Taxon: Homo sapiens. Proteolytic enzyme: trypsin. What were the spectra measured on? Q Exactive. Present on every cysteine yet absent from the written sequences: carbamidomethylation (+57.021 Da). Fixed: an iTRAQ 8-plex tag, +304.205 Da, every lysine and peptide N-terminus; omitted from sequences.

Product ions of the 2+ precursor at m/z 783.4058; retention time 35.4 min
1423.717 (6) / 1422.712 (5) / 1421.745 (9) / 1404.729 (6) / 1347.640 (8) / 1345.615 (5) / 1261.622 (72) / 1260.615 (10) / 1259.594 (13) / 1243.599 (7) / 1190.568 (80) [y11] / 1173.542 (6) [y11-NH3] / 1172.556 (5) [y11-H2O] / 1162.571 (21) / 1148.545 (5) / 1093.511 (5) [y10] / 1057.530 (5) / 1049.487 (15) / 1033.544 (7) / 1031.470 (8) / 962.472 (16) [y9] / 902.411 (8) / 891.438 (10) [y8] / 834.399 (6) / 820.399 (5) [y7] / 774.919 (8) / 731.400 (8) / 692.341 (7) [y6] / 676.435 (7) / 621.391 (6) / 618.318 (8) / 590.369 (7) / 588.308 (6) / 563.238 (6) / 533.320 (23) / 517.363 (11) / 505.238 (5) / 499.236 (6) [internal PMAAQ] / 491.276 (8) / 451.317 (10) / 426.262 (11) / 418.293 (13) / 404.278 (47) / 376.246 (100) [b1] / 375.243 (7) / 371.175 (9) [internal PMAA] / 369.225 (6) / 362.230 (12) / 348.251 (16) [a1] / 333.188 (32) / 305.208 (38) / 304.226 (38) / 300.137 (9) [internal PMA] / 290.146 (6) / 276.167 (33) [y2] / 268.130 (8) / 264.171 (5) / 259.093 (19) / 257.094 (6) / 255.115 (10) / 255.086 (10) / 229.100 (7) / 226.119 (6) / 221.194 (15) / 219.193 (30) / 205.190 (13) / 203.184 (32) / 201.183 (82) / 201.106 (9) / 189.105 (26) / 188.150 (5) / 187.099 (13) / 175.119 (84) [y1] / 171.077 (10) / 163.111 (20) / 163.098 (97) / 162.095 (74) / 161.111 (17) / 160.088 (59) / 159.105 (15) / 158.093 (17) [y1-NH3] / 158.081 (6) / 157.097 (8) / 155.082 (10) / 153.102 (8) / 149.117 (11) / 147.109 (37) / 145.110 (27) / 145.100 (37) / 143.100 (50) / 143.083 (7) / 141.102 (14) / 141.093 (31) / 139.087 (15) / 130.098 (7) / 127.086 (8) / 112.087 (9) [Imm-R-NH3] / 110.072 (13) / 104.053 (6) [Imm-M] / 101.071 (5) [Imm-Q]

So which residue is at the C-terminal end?
R = arginine.

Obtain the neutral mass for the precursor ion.
Computed: 1564.797 Da. Method: (m/z − 1.00728) × 2.

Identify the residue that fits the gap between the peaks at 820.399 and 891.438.
It works out to 71.039, which fits alanine (A) (residue mass 71.037).

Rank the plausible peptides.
{"APMAAQGMVETR": "99%"}